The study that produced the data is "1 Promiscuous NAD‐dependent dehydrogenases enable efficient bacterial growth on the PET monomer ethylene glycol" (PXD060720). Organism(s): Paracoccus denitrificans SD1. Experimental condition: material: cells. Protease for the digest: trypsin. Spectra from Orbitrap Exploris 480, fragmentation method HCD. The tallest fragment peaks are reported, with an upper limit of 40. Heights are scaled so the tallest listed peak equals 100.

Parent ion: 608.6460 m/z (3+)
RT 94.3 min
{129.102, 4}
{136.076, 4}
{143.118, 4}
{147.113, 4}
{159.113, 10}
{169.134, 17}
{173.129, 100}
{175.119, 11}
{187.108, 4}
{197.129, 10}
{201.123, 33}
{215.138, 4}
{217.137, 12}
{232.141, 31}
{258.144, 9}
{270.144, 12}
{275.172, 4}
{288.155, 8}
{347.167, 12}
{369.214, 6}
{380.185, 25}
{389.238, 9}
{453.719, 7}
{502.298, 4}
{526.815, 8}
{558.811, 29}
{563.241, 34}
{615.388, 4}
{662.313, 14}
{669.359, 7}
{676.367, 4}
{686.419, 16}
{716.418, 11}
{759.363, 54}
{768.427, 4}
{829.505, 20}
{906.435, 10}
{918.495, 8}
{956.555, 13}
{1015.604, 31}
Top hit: TVGFLTGIEFPVSEN(deam)GR (very high, 99%)
Mods: deamidation on N15 | Elemental formula: C82H126N20O27 | Mass error: +3.3 ppm | Bond coverage: 10 of 16 | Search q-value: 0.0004 | From protein: Outer membrane protein assembly factor BamA (bamA, A1B971) | Residues: 511-527 | Protein's organism: Paracoccus denitrificans | Observed mass: 1822.916 Da | Residues the ladder does not order: T1-V2, F4-G7, I8-E9, S13-E14
Annotation: 173.13 a2; 759.36 y7; 563.24 y5; 201.12 b2; 232.14 y2; 380.19 y7++; 169.13 int PV-CO; 662.31 y6; 347.17 y3; 175.12 y1; 906.44 y8; 197.13 int PV; 159.11 int VS-CO; 258.14 b3; 918.50 b9; 453.72 y8++; 676.37 b7; 187.11 int VS; 215.14 int LT